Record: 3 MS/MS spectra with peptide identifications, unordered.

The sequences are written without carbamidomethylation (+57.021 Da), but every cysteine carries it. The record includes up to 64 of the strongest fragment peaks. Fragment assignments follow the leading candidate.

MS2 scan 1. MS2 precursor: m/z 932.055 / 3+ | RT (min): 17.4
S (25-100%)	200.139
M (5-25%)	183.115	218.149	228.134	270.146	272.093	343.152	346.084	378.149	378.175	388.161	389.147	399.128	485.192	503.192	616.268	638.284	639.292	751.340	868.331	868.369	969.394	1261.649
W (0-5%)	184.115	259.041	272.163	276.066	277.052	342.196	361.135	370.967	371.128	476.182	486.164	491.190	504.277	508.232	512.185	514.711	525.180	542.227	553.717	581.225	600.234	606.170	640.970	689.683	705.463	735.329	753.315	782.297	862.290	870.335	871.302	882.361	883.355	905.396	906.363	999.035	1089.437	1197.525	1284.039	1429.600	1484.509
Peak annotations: 200.139 a2, 218.149 y2, 228.134 b2, 276.066 int(CD), 346.084 int(DDD), 371.128 b3-NH3, 378.175 y3, 388.161 b3, 389.147 int(ICD), 476.182 y8-H2O++, 485.192 y8++, 486.164 b4-NH3, 491.190 int(SCDK), 503.192 b4, 504.277 int(DKFL), 553.717 b9++, 616.268 b5, 638.284 y5, 639.292 y5 isotope, 735.329 y6-H2O, 753.315 y6, 868.369 y7, 905.396 y8-CH4SO, 969.394 y8, 1089.437 y18++, 1197.525 y10
Potential peptides:
#1 NICDISCDKFLDDDLTDDM(+15.99)ICAK isolated at M+1 | secure
Residues whose order the peaks leave open: N1-I2, S6-K9, F10-D13, D14-L15, M19-I20, A22-K23

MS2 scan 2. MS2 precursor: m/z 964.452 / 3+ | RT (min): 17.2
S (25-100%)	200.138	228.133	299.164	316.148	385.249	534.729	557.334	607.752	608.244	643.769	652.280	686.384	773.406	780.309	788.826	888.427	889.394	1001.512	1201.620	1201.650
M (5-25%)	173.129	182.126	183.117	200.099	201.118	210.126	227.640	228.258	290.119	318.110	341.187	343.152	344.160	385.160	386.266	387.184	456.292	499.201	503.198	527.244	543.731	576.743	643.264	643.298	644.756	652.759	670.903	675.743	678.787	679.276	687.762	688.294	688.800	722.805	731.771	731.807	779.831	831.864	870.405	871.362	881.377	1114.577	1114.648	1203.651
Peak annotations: 173.129 int(IS-CO), 200.138 a2, 201.118 int(IS), 210.126 b2-H2O, 228.133 b2, 299.164 b3, 316.148 int(SDI), 385.249 y3, 387.184 int(ASDI), 456.292 y4, 557.334 y5, 686.384 y6, 773.406 y7, 870.405 y8-H2O, 888.427 y8, 1001.512 y9, 1114.577 y10, 1201.620 y22++, 1201.650 y11
Potential peptides:
#1 QVAGMWHSMAMAASDISLLDSETAPLR isolated at M+3 | probable
Residues whose order the peaks leave open: Q1-V2, G4-M5, W6-I16, P25-R27

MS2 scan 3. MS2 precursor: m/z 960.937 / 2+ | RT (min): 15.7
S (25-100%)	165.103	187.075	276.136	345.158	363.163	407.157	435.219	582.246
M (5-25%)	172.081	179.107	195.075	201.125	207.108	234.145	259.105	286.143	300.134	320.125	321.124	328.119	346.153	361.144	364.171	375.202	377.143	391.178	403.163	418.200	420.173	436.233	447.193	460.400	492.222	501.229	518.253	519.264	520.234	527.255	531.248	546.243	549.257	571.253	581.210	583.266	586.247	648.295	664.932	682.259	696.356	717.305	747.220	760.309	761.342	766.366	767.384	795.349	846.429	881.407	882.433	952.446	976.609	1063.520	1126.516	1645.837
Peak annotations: 201.125 int(LS), 234.145 y2, 259.105 b2-NH3, 276.136 b2, 286.143 int(GDL), 320.125 int(FGD), 345.158 b3-H2O, 346.153 b3-NH3, 363.163 b3, 364.171 b3 isotope, 407.157 int(SFGD), 418.200 y4-NH3, 435.219 y4, 447.193 int(DAIM(+15.99)), 492.222 b4-H2O, 518.253 y5-CH4SO, 519.264 y5-CH4SO isotope, 520.234 y10++, 549.257 b5-H2O, 582.246 y5, 682.259 b6, 766.366 y7, 795.349 b7, 881.407 y8, 882.433 b8, 952.446 y9, 1126.516 y11
Potential peptides:
#1 FQSFGDLSSADAIM(+15.99)SNSK | secure
Residues whose order the peaks leave open: F1-Q2, F4-D6, A12-I13, S15-N16, S17-K18

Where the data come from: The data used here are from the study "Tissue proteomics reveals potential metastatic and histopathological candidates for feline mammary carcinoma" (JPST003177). Proteins were proteolysed with trypsin.